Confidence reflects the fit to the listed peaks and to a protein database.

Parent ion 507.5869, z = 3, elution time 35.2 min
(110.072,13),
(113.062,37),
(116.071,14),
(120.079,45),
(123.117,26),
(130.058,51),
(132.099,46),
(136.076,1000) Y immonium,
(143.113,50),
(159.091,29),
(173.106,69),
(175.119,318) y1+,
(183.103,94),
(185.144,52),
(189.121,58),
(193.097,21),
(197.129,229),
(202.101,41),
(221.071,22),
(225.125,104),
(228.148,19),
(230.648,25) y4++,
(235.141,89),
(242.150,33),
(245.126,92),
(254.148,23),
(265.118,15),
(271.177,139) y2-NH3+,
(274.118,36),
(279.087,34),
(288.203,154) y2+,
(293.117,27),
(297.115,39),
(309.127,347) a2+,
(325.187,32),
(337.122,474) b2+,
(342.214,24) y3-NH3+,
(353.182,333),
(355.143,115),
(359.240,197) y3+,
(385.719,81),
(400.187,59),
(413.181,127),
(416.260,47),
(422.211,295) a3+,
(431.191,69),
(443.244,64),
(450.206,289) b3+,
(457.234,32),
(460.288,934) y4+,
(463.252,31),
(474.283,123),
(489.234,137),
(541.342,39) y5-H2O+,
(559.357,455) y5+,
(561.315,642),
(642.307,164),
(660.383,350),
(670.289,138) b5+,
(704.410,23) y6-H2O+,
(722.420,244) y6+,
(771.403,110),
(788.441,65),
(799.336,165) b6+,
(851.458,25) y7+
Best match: [+42.0106]-MYLGYEYVTAIR (prob. 90%)
Calculated monoisotopic mass: 1519.7381 Da | Explained intensity: 57% | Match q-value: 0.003 | Source protein: Serotransferrin (TF, P02787) | Protein positions: 332-343 | Taxon: Homo sapiens | Neutral mass: 1519.739 Da | Stretches of unproven order: M1-Y2, G4-Y5

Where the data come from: Sample origin: Homo sapiens. Sample details: material: amniotic fluid. Enzymatic digestion was performed using trypsin. Analysis was carried out on Orbitrap Exploris 480.